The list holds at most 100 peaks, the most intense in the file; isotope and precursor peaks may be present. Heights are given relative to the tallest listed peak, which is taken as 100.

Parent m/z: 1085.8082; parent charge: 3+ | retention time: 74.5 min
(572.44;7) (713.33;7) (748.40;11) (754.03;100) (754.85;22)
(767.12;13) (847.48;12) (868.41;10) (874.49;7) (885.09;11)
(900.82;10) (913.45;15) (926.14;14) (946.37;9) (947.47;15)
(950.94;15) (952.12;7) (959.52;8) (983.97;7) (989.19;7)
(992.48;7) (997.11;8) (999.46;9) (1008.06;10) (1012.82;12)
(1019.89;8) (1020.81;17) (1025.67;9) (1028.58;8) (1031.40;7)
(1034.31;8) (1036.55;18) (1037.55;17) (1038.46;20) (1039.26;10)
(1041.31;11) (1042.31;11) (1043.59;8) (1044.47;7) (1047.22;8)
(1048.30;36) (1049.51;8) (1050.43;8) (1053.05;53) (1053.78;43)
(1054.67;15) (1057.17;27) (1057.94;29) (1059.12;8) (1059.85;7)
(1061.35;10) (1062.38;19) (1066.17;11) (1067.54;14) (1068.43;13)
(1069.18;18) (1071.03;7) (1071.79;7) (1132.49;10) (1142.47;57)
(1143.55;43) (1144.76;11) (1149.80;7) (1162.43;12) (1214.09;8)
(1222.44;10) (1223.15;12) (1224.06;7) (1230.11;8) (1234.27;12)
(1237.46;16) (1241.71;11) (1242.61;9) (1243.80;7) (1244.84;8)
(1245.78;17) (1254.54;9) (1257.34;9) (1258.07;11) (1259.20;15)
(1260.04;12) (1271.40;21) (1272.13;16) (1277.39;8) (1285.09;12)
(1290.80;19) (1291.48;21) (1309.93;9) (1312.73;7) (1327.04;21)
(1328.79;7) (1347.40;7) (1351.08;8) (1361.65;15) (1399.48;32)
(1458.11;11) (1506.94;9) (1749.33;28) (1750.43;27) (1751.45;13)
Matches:
1. C(+57.02)YSVQEPS(+79.97)EDSEEEPPAVPVVVAESQSAR - 0.45
2. C(+57.02)YS(+79.97)VQEPSEDSEEEPPAVPVVVAESQSAR - 0.25
3. C(+57.02)YSVQEPSEDS(+79.97)EEEPPAVPVVVAESQSAR - 0.15
4. C(+57.02)Y(+79.97)SVQEPSEDSEEEPPAVPVVVAESQSAR - 0.05
The site of the modification is ambiguous.
Source protein: Serine/threonine-protein kinase LMTK1 (Aatk, Q80YE4); Taxon: Mus musculus; Neutral mass: 3254.403 Da
Assigned peaks for the first candidate:
y7: 748.40
y15 2+: 754.03
b6: 767.12
y8: 847.48
y9: 946.37
y18 2+: 947.47
b17 2+: 1008.06
y10-NH3: 1028.58
b8: 1031.40
y20 2+ or b18-H2O 2+: 1048.30
precursor-H3PO4 3+: 1053.05
b9-H3PO4: 1062.38
y11: 1142.47
y11 iso1: 1143.55
y12: 1241.71
y12 iso1: 1242.61
b22 2+: 1254.54
b10-H2O: 1257.34
y24 2+: 1309.93
y13: 1312.73
y15: 1506.94

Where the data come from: Sampled organism(s): Mus musculus. Experimental condition: material: hippocampus; time: 9 months of age; extract: TiO2-enriched phosphopeptides. Proteolysis: trypsin. Acquired on LTQ Orbitrap Elite with CID. MS2 resolution: low (0.5 m/z tolerance).